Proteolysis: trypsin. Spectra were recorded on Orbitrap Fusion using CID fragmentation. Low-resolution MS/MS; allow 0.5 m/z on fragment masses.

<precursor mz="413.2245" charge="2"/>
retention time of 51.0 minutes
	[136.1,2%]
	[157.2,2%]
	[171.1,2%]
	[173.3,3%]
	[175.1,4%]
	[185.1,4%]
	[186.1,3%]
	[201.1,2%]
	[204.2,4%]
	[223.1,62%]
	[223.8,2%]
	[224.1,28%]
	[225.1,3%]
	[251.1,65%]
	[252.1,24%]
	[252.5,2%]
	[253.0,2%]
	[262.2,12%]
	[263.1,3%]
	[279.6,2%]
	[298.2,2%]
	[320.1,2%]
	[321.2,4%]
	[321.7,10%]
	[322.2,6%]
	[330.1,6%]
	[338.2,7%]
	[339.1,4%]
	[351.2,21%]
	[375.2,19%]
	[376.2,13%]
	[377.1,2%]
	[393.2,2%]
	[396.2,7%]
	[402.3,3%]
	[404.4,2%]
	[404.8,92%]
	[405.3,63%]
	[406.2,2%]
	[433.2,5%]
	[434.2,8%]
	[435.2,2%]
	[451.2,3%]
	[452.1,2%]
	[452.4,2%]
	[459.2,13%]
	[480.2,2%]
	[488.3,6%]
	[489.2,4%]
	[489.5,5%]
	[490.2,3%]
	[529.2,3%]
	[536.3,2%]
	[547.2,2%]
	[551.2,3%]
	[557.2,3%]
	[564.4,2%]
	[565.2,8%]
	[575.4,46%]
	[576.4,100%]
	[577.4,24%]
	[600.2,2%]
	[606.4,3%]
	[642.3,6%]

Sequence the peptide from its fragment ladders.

From precursor m/z 413.2245 and charge 2+, the neutral mass comes to 824.434 Da.

y series, C-terminal end first, starting from the mass of water plus a proton (19.018):
y1 175.1: +156.1 = R
y2 262.2: +87.1 = S
y3 375.2: +113.0 = L/I
y4 488.3: +113.1 = L/I
y5 575.4: +87.1 = S
The gap from the last y ion to the whole peptide (MH+) is 250.0, which corresponds to a gap consistent with H + L/I, or S + Y

With a proton (1.007) as the starting point, the b ladder from the N-terminus reads:
b2 251.1: +250.1 = a gap consistent with H + L/I, or S + Y
b3 338.2: +87.1 = S
b4 451.2: +113.0 = L/I
b5 564.4: +113.2 = L/I
Final b -> MH+ less water: 243.0 = a gap consistent with D + K/Q, or E + N, or G + W, or R + S

These singly charged ions give only part of the sequence: <gap 250.1>SLLSR. Mass does not tell L from I, so L stands for either.

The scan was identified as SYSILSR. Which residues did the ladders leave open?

250.1: SY, 250.095 by calculation
Total: 824.439 Da calculated, 824.434 Da from the precursor.

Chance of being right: 99%
Assigned peaks: y1 at 175.1, y2 at 262.2, y3 at 375.2, y4 at 488.3, y5 at 575.4, b2 at 251.1, b3 at 338.2, b4 at 451.2, b5 at 564.4, y1-18 at 157.2, b3-18 at 320.1, b4-18 at 433.2, a2 at 223.1, Y immonium at 136.1